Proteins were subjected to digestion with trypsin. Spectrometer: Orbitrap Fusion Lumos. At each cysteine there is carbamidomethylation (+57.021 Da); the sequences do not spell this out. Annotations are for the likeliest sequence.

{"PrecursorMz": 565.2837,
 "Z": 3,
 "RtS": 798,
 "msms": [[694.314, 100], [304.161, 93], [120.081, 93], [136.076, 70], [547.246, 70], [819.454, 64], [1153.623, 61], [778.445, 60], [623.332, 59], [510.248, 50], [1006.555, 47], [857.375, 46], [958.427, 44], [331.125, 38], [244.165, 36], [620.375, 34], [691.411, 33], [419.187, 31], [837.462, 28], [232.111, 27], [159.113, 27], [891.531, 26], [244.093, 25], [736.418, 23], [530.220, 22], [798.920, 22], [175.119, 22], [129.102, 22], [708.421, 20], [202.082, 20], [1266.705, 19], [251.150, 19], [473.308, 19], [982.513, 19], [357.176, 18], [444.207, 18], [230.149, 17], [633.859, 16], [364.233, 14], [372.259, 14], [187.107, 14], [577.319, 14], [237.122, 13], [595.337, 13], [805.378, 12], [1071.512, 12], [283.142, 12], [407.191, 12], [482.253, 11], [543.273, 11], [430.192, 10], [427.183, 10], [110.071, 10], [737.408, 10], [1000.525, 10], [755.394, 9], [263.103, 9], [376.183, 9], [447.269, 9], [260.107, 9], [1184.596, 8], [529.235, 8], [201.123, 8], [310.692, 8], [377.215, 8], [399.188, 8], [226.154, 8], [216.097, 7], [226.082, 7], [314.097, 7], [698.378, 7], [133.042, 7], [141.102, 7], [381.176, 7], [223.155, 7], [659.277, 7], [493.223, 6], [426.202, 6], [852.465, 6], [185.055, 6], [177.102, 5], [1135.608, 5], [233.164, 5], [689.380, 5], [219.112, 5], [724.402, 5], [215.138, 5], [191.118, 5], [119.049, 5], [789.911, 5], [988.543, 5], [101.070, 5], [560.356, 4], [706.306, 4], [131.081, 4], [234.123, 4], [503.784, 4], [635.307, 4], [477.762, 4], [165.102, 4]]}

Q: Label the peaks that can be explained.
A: 175.119: y_1, 304.161: y_2, 419.187: y_3, 547.246: y_4, 694.314: y_5, 857.375: y_6, 958.427: y_7, 1071.512: y_8, 1184.596: y_9, 260.107: b_2, 510.248: b_4, 623.332: b_5, 736.418: b_6, 837.462: b_7, 1000.525: b_8, 529.235: y_4-H2O, 530.220: y_4-NH3, 819.454: b_7-H2O, 982.513: b_8-H2O, 133.042: a_1, 232.111: a_2, 482.253: a_4, 595.337: a_5, 708.421: a_6, 215.138: int. LT, 216.097: int. QD-CO, 223.155: int. LH-CO, 244.093: int. QD, 251.150: int. LH, 364.233: int. LHL, 101.070: immonium Q, 110.071: immonium H, 120.081: immonium F, 136.076: immonium Y

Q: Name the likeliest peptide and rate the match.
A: CVLHLLTYFQDER, 99%